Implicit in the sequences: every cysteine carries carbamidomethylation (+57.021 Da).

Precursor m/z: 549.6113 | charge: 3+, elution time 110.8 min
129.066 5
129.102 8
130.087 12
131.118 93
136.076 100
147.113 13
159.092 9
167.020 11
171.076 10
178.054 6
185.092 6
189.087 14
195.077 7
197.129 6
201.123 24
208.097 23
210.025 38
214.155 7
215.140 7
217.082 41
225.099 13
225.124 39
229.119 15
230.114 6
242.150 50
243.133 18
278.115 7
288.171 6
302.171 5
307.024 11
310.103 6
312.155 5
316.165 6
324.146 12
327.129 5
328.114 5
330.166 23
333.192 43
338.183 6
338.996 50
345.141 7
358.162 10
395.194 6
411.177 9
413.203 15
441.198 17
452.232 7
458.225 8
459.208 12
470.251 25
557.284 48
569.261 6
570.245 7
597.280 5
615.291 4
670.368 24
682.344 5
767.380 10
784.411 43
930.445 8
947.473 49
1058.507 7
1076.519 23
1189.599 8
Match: LQTDLEYNLSHWK [very strong]
Formula: C75H111N19O23; Calculated mass: 1645.8100 Da; Error: +1.2 ppm; Bond coverage: 10 of 12; Protein: Large ribosomal subunit protein mL43 (LtaPh_3120200, A0A640KQ43); Position in protein: 190-202; Observed mass: 1645.812 Da
Fragment annotation: {"129.10": "y(1)-H2O", "130.09": "y(1)-NH3", "136.08": "immonium Y", "147.11": "y(1)", "159.09": "immonium W", "189.09": "internal TD-CO", "201.12": "internal LS", "214.16": "a(2)", "215.14": "internal LE-CO", "217.08": "internal TD", "225.10": "internal SH", "225.12": "b(2)-NH3", "229.12": "internal DL", "230.11": "internal QT", "242.15": "b(2)", "243.13": "internal LE", "278.12": "internal YN", "312.16": "internal TDL-H2O", "316.17": "y(2)-NH3", "324.15": "internal HW", "327.13": "internal QTD-H2O", "330.17": "internal TDL", "333.19": "y(2)", "338.18": "internal LSH", "345.14": "internal QTD", "358.16": "internal DLE", "411.18": "internal SHW", "441.20": "b(4)-NH3", "458.23": "b(4)", "459.21": "internal TDLE", "470.25": "y(3)", "557.28": "y(4)", "670.37": "y(5)", "682.34": "b(6)-H2O", "784.41": "y(6)", "930.45": "y(7)-NH3", "947.47": "y(7)", "1058.51": "y(8)-H2O", "1076.52": "y(8)", "1189.60": "y(9)"}

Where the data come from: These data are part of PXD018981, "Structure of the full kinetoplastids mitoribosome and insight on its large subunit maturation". The study's record names Leishmania tarentolae and Trypanosoma cruzi cruzi. The enzyme used for digestion was trypsin. Instrument of acquisition: Q Exactive.